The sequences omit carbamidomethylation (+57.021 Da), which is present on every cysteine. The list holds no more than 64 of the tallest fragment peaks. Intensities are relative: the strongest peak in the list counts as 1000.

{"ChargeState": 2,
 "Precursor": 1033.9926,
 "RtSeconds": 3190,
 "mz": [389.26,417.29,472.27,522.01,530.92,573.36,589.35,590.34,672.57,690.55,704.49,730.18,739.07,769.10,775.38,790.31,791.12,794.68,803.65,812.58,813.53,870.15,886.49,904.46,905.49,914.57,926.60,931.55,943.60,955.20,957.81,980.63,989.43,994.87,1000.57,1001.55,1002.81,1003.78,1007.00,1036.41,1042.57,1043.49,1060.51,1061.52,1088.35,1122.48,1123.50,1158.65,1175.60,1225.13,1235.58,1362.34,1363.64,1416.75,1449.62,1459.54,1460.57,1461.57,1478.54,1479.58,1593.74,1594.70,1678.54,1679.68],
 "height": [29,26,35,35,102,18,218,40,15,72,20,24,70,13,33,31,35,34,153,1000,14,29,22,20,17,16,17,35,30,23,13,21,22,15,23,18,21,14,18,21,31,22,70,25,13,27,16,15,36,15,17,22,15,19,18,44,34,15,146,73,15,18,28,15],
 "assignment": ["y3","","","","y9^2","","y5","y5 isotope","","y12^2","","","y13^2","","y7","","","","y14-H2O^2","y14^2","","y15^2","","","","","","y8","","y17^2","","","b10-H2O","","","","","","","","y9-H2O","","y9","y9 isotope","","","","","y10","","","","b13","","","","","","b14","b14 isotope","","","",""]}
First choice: GTVADFPGFDERADAETLR
ID confidence: almost certain
Other candidates: none
Calculated monoisotopic mass: 2065.9705 Da; Precursor error: +0.1 ppm; Matched intensity: 70%; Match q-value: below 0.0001; Protein match: Annexin A5 (ANXA5, P81287); Location: 7-25; Organism: Bos taurus

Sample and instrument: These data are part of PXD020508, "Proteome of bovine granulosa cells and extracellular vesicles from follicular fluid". organism=Bos taurus. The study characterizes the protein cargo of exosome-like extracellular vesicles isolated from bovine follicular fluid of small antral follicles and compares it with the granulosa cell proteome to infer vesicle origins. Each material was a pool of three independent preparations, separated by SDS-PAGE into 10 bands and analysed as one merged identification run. Experimental condition: material: granulosa cells; setting: small antral follicles 3-6 mm; extract: SDS-PAGE 10 bands, in-gel trypsin digest. Peptides were produced with trypsin as the protease. MS instrument: LTQ Orbitrap Velos. MS2 resolution: low (0.5 m/z tolerance).